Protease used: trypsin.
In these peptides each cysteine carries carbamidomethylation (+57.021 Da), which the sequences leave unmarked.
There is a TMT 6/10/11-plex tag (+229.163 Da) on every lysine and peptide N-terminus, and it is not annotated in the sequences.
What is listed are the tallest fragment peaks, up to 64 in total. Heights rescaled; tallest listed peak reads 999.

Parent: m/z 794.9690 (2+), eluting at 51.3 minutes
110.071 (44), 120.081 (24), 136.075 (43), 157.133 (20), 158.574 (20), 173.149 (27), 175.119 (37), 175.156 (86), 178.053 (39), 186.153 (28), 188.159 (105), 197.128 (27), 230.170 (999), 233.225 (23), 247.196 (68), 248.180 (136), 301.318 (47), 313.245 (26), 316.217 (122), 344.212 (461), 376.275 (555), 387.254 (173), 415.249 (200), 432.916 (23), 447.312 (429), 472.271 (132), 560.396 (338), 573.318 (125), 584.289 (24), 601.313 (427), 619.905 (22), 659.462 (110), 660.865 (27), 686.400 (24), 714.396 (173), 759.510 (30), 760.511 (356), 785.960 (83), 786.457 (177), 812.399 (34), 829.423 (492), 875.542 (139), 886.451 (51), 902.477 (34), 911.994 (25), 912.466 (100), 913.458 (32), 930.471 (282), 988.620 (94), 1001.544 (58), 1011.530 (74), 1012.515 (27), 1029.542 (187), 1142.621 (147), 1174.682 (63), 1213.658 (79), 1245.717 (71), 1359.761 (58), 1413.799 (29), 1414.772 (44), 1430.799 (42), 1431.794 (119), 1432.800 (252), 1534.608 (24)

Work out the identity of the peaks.
y1 +K	376.275
y2 +A	447.312
y3 +L	560.396
y4 +V	659.462
y5 +T	760.511
y6 +D	875.542
y7 +L	988.620
y9 +GE	1174.682
y10 +A	1245.717
b1 +N	344.212
b2 +A	415.249
b3 +G	472.271
b4 +E	601.313
b5 +L	714.396
b6 +D	829.423
b7 +T	930.471
b8 +V	1029.542
b9 +L	1142.621
b10 +A	1213.658
b4-17	584.289
b6-17	812.399
b7-18	912.466
b8-18	1011.530
b8-17	1012.515
a1	316.217
a2	387.254
a4	573.318
a5	686.400
a7	902.477
a8	1001.544
prec-18^2	785.960
prec-17^2	786.457
intact tag	230.170

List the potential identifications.
NAGELDTVLAK
Match probability: 0.99

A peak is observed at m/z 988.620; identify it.
The ion observed at m/z 988.620 is y7. It represents the last 7 residues (LDTVLAK), charge 1+.

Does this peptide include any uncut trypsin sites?
No missed sites.

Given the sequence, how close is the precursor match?
m/z (calc) = 794.9692; error = -0.2 ppm.